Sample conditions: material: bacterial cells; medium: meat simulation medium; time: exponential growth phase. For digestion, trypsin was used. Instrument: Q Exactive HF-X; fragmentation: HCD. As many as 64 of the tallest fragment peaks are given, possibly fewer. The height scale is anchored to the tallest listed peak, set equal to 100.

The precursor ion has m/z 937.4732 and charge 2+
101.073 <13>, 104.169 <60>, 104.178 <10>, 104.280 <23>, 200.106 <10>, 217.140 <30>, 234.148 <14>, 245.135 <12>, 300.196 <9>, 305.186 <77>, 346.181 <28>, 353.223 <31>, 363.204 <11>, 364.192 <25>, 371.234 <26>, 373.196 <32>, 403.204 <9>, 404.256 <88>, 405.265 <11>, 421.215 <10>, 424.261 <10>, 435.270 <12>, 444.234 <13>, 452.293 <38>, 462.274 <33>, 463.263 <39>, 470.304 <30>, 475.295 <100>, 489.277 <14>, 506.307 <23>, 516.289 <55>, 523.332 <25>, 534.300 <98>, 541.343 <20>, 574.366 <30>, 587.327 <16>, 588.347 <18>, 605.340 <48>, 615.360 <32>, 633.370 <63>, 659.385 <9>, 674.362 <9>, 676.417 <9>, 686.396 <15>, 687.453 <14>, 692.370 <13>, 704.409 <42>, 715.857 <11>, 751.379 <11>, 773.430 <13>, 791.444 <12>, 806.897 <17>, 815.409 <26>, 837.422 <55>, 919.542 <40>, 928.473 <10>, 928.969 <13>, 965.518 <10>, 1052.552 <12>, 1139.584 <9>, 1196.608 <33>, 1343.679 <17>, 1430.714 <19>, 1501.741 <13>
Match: MIQASFGSSKPYDVTSR, 0.99
Explained intensity: 25%
Peak labels:
101.073	immonium Q
217.140	a2
245.135	b2
346.181	y3-NH3
363.204	y3
373.196	b3
444.234	b4
462.274	y4
715.857	y13++
751.379	y14++
806.897	b15++
815.409	y15++
837.422	y7
928.473	prec-H2O++
928.969	prec-H2O++ isotope
965.518	y8
1052.552	y9
1139.584	y10
1196.608	y11
1343.679	y12
1430.714	y13
1501.741	y14